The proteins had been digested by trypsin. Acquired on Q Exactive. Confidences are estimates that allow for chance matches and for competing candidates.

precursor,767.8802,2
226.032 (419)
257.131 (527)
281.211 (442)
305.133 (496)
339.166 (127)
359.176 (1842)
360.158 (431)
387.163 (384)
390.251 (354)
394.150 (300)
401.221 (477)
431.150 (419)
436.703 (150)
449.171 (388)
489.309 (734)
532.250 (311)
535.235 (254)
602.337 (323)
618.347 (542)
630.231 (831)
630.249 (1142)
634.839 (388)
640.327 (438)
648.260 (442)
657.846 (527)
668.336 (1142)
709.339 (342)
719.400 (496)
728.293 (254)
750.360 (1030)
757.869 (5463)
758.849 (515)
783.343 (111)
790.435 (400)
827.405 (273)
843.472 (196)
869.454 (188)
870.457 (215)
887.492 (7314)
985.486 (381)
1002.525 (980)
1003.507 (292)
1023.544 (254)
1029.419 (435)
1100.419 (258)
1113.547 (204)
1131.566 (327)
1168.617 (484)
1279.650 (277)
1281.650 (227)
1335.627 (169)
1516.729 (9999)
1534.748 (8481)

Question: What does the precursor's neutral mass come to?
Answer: In daltons, 1533.746, from (m/z − 1.00728) × 2.

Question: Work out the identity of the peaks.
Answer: y(3) (390.251), y(4) (489.309), y(5) (618.347), y(6) (719.400), y(7) (790.435), y(8) (887.492), y(9) (1002.525), y(10) (1131.566), y(12)^2 (668.336), b(6) (648.260), y(8)-NH3 (870.457), y(9)-NH3 (985.486), y(10)-H2O (1113.547), b(4)-NH3 (387.163), b(6)-H2O (630.249), b(7)-NH3 (728.293), b(10)-NH3 (1029.419), precursor (1534.748)

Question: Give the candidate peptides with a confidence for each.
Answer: QAGFEDPATEVSKR, 0.99

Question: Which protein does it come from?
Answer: Uncharacterized protein (CHLRE_13g581600v5, A8HTX7), residues 126 to 139.

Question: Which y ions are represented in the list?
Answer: y3, y4, y5, y6, y7, y8, y9, y10 and y12.